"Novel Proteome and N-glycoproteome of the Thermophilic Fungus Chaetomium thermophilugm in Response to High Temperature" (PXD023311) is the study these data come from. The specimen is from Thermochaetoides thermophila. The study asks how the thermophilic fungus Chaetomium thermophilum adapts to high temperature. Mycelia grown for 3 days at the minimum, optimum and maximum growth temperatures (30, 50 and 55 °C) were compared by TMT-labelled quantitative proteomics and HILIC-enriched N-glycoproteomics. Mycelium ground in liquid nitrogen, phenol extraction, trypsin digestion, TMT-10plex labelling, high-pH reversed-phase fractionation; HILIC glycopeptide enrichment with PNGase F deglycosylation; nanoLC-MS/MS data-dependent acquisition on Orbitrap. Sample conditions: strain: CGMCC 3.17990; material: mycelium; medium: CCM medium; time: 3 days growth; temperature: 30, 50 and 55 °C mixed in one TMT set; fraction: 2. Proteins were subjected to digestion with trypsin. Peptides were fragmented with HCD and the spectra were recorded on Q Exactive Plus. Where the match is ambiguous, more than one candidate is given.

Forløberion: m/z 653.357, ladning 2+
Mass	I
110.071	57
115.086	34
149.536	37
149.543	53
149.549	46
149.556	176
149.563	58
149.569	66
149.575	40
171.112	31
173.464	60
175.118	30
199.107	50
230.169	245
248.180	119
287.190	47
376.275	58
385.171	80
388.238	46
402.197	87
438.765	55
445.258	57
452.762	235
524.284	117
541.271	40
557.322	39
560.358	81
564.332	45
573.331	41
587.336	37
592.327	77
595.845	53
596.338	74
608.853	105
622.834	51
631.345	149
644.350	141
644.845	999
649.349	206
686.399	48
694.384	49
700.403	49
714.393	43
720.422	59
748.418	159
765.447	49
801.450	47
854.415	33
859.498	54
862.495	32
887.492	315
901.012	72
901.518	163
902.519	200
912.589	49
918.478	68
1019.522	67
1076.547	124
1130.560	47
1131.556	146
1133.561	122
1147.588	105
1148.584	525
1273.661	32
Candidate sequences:
1) (+229.16)-GTGFGVRPTAN	very high, 99%
Formula: C54[13C]4H93N16[15N]O17
Bonds covered: 8 of 10
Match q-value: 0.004
Source protein: Glucanase (CTHT_0050750, G0SD43)
Position in protein: 402-412
Protein's organism: Chaetomium thermophilum
What each peak is:
644.845,parent-NH3 2+
887.492,b7-NH3
230.169,intact tag
452.762,b7 2+
649.349,b5
748.418,b6
644.350,parent-H2O 2+
402.197,y4
385.171,y4-NH3
592.327,b4
918.478,y9
1019.522,y10
720.422,a6
445.258,b3
199.107,int PT
287.190,b1
388.238,b2
564.332,a4
714.393,y7
541.271,y5-NH3
587.336,b10 2+
171.112,int PT-CO